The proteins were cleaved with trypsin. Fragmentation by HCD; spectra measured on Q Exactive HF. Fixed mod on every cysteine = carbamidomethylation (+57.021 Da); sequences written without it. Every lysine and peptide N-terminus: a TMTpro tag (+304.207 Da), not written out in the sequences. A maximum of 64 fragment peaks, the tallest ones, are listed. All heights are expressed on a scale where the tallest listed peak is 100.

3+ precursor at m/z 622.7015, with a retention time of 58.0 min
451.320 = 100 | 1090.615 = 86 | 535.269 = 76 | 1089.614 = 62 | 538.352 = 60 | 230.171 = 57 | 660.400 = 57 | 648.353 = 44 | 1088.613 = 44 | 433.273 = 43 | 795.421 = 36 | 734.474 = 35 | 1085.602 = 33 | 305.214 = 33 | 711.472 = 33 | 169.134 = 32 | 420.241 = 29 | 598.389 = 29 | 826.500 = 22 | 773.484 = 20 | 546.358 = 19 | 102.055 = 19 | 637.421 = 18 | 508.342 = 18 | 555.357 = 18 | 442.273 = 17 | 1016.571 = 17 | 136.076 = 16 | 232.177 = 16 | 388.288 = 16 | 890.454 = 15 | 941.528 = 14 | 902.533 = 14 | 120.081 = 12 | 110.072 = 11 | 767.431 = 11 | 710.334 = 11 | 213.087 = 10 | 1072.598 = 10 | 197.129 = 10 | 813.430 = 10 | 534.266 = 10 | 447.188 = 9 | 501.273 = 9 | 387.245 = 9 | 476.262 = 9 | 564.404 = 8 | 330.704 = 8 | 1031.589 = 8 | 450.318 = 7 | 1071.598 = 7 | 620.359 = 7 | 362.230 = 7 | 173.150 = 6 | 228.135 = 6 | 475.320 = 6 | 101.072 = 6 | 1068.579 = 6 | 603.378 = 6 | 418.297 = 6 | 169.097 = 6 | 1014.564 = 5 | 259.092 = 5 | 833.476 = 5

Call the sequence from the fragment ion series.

The neutral mass calculated from the precursor m/z 622.7015 and charge 3+ is 1865.083 Da.

y ions, from the C-terminus, starting at water plus a proton (19.018):
y1 451.320: +432.302 = K(+304.21)
y2 538.352: +87.032 = S
y3 637.421: +99.069 = V
y4 734.474: +97.053 = P
Last y ion to MH+: 1131.62 = a gap (residues unknown)

Here is the b series, read from the N-terminus and starting from a proton (1.007):
b1 433.273: +432.266 = Q with the terminal +304.21
b2 546.358: +113.085 = L/I
b3 660.400: +114.042 = N
b4 773.484: +113.084 = L/I
b5 902.533: +129.049 = E

From b 902.533, y 734.474 and the neutral mass: 230.09 = maybe E + T, or M + V; order not shown

What the steps support is QLNLE<230.09>PVSK; they leave the rest open. L is written for L/I.

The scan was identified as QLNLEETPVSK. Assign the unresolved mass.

230.09: ET, 230.090 by calculation
Total: 1865.076 Da calculated, 1865.083 Da from the precursor.

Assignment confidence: almost certain
Peak assignments: 451.320 (y1+), 538.352 (y2+), 660.400 (b3+), 433.273 (b1+), 734.474 (y4+), 305.214 (intact tag), 773.484 (b4+), 546.358 (b2+), 102.055 (E immonium), 637.421 (y3+), 902.533 (b5+), 101.072 (Q immonium)